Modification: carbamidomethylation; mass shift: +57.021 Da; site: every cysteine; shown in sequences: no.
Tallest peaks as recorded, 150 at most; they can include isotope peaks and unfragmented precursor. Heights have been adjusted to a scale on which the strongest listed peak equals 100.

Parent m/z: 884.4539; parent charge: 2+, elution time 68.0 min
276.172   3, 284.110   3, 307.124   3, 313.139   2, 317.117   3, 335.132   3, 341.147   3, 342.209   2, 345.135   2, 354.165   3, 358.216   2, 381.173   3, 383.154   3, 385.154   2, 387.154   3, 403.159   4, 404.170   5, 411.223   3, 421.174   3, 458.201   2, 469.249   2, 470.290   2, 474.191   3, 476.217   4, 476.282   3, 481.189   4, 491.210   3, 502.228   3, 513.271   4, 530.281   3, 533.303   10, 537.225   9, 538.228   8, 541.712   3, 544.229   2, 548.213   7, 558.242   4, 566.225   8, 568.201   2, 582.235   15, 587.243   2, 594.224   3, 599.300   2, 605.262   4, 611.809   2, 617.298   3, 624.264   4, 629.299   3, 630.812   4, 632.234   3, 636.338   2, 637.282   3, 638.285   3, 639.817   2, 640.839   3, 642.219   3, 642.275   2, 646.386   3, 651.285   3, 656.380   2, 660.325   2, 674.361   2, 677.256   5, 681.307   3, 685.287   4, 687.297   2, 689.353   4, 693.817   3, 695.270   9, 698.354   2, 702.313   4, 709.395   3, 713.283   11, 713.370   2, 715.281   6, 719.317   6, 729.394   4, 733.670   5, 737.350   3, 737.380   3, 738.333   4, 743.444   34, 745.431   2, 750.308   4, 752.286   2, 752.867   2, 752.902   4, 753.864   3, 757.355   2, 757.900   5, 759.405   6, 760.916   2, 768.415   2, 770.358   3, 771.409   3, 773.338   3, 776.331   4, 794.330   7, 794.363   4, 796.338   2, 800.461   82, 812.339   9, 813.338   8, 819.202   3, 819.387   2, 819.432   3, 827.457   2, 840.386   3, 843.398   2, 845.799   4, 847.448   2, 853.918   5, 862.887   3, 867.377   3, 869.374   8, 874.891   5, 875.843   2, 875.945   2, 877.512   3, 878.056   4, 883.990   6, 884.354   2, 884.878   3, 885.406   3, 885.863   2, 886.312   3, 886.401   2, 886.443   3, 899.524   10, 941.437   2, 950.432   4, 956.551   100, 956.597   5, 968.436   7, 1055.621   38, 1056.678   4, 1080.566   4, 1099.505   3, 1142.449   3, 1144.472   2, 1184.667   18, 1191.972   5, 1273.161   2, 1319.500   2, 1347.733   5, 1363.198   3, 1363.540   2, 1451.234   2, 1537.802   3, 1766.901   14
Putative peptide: MTSTYEVGVGPLGSITR
Certainty: 99%
PTMs: none
Elemental formula: C76H126N20O26S
Theoretical neutral mass: 1766.8873 Da
Matched intensity: 49%
Cleavages seen: 11 of 16
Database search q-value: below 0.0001
Neutral mass: 1766.893 Da
Fragment assignments: 403.159 b4-H2O, 421.174 b4, 476.282 y4, 481.189 int. STYE, 533.303 y5, 566.225 b5-H2O, 646.386 y6, 674.361 y13^2, 685.287 a6, 695.270 b6-H2O, 713.283 b6, 743.444 y7, 759.405 y15-H2O^2, 768.415 y15^2, 794.330 b7-H2O, 800.461 y8, 812.339 b7, 813.338 b7 M+1, 869.374 b8, 875.945 precursor-NH3^2, 899.524 y9, 950.432 b9-H2O, 956.551 y10, 968.436 b9, 1055.621 y11, 1184.667 y12, 1347.733 y13

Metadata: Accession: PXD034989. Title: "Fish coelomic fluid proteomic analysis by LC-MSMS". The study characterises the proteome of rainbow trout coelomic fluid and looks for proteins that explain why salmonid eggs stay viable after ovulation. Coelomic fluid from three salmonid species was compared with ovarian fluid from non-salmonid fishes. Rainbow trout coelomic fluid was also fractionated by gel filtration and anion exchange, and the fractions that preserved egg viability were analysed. The proteins underwent trypsin digestion. The instrument was timsTOF Pro.